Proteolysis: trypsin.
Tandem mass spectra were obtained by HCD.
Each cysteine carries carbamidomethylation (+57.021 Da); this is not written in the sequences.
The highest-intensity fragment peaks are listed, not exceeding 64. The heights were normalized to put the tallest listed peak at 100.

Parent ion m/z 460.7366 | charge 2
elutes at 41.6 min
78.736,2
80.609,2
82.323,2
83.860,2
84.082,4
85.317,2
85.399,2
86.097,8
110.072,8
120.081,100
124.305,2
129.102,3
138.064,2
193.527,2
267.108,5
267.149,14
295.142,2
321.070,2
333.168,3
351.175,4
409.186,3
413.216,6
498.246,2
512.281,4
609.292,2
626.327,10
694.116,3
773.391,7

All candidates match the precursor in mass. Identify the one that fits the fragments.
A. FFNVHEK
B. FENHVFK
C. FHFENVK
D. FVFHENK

A, which is FFNVHEK. b and y ions that find a matching peak: 6 for A, 1 for B, 1 for C and 1 for D.

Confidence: fairly confident, 95%
Annotated peaks:
ion	m/z
imm K-NH3	84.082
imm H	110.072
imm F	120.081
y1-H2O	129.102
internal HE	267.108
a2	267.149
b2	295.142
internal NVH	351.175
b3	409.186
y3	413.216
internal FNVH	498.246
y4	512.281
y5-NH3	609.292
y5	626.327
y6	773.391